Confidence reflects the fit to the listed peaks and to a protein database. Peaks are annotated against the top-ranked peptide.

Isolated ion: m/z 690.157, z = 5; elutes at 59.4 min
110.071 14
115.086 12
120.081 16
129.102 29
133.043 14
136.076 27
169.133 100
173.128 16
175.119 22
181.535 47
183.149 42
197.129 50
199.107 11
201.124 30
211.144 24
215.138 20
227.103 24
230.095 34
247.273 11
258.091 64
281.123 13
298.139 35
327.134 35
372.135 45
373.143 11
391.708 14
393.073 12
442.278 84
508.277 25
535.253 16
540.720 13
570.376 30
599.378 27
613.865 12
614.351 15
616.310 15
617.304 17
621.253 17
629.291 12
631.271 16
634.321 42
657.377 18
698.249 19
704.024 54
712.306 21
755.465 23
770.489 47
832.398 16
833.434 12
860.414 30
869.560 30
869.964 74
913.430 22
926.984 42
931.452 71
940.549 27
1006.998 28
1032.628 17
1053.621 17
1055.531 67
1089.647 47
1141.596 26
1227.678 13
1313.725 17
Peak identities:
175.12: y1
442.28: y4
570.38: y5
770.49: y7
869.56: y8
1032.63: y9
1089.65: y10
613.87: y11++
1313.73: y12
657.38: y12++
869.96: y16++
926.98: y17++
1007.00: y18++
1055.53: y19++
704.02: y19+++
201.12: b2
634.32: b6
860.41: b8
931.45: b9
1141.60: b11
616.31: b6-H2O
617.30: b6-NH3
913.43: b9-H2O
173.13: a2
169.13: PV-CO internal
183.15: PL-CO internal
197.13: PV internal
199.11: PE-CO internal
211.14: PL internal
227.10: PE internal
230.10: PC(+57.02)-CO internal
258.09: PC(+57.02) internal
298.14: PEA internal
372.14: PC(+57.02)N internal
508.28: PEAPL internal
110.07: imm(H)
120.08: imm(F)
133.04: imm(C(cam))
136.08: imm(Y)
Proposed sequence: VTGTQFPEAPLPVPC(+57.02)NPNDVSHGYVTVKPGIR
Chance of being right: 99%
Modified residues: carbamidomethylation on C15; Chemical formula: C154H240N42O46S; Bonds covered: 18 of 31; Protein: Bifunctional epoxide hydrolase 2 (Ephx2, P34914); Precursor neutral mass: 3445.749 Da

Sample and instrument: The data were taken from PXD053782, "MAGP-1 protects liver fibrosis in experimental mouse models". The analysed material came from Mus musculus. Recorded for this sample: material: liver extracellular matrix scaffold; genotype: wild type (Mfap2+/+ littermate); treatment: carbon tetrachloride (CCl4) injection; time: 8 weeks of CCl4; extract: decellularized insoluble matrix, in-solution digest. Proteins were digested with trypsin. The mass spectrometer used was LTQ Orbitrap Elite, with HCD as the fragmentation method.